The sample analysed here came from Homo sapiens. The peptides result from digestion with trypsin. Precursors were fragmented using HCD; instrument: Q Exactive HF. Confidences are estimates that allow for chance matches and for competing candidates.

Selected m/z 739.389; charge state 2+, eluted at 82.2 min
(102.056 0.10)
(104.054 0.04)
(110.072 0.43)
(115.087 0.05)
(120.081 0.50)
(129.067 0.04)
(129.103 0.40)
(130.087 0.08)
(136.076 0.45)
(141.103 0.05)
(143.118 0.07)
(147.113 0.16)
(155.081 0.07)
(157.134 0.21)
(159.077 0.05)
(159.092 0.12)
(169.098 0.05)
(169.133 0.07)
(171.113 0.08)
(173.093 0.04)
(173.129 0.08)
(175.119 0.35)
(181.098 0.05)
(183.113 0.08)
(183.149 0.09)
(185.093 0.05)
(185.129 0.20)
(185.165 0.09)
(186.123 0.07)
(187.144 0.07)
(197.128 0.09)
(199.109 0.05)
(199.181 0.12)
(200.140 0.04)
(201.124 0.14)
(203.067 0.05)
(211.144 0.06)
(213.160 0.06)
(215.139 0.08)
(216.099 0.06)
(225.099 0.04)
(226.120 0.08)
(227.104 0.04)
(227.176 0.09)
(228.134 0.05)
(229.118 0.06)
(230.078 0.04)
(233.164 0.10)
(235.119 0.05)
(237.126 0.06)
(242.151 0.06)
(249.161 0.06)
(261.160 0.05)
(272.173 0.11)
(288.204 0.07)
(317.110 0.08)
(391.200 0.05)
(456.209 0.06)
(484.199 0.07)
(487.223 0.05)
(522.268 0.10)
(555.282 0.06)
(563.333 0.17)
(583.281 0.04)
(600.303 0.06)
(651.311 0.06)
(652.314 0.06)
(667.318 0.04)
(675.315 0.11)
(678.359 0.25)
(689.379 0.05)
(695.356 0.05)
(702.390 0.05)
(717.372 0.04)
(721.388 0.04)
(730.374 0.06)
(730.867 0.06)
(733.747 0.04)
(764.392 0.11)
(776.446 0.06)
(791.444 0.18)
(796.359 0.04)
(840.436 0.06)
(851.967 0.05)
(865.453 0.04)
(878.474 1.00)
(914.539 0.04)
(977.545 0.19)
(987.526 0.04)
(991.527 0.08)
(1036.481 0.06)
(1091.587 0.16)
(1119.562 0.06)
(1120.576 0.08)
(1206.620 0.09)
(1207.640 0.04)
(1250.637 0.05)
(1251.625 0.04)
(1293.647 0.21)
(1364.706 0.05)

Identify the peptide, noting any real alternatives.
{"LASDNVSIDQFLR": "secure, 99%"}

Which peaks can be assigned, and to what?
- immonium F, 120.081
- a2, 157.134
- y1, 175.119
- b2, 185.129
- y2, 288.204
- int SDN, 317.110
- y4, 563.333
- b6, 600.303
- y5, 678.359
- y6, 791.444
- y7, 878.474
- y8, 977.545
- y9, 1091.587
- y10, 1206.620
- y11, 1293.647

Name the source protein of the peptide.
Zinc finger protein 280D (ZNF280D, Q6N043), residues 886 to 898.

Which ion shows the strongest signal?
m/z 878.474 = y7; the last 7 residues (SIDQFLR), charge 1+.

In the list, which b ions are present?
b2 and b6.